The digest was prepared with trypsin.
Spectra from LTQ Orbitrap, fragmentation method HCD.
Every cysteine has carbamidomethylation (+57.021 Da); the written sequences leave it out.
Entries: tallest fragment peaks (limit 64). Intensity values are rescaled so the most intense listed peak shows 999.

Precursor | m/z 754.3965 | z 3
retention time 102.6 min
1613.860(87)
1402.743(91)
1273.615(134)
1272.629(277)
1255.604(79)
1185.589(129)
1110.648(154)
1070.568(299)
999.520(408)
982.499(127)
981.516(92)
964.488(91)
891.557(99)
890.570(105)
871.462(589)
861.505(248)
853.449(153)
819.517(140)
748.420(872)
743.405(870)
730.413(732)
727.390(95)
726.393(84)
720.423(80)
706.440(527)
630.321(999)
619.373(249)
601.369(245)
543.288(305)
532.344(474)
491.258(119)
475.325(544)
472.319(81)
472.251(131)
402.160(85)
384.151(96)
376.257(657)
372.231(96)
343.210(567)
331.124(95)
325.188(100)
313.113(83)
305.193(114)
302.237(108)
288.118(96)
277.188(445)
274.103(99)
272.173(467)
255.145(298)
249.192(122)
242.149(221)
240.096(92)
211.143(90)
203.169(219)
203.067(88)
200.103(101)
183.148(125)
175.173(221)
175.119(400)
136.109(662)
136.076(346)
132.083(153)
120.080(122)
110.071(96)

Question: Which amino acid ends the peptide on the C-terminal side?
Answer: R = arginine.

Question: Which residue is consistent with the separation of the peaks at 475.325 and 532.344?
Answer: The interval measures 57.019 and matches glycine (G), residue mass 57.021.

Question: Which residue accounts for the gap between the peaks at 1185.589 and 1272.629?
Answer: The interval measures 87.040 and matches serine (S), residue mass 87.032.

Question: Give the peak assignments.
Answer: a1 136.109, y1 175.119, internal-AQ 200.103, internal-SD 203.067, internal-LQ 242.149, a2 249.192, y2-NH3 255.145, y2 272.173, internal-GSE 274.103, b2 277.188, internal-SAE 288.118, internal-QSD-H2O 313.113, internal-QSD 331.124, y3 343.210, b3 376.257, internal-QSDA 402.160, y4 472.251, b4 475.325, y9-H2O++ 491.258, b5 532.344, y5 543.288, b6-H2O 601.369, b6 619.373, y6 630.321, a7 720.423, b7-H2O 730.413, y7 743.405, b7 748.420, y8-H2O 853.449, b8 861.505, y8 871.462, y9-H2O 981.516, y9-NH3 982.499, y9 999.520, y10 1070.568, y11 1185.589, y12-NH3 1255.604, y12 1272.629, b15-H2O 1613.860

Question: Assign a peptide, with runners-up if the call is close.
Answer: (me2+4)-MLVVGSELQSDAQQLSAEAPR
ID confidence: 0.90

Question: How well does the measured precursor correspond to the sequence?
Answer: Theoretical m/z = 754.3963, thus error = +0.3 ppm.

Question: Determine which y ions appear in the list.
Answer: y1, y2, y3, y4, y5, y6, y7, y8, y9, y10, y11 and y12.

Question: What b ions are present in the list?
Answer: b2, b3, b4, b5, b6, b7 and b8.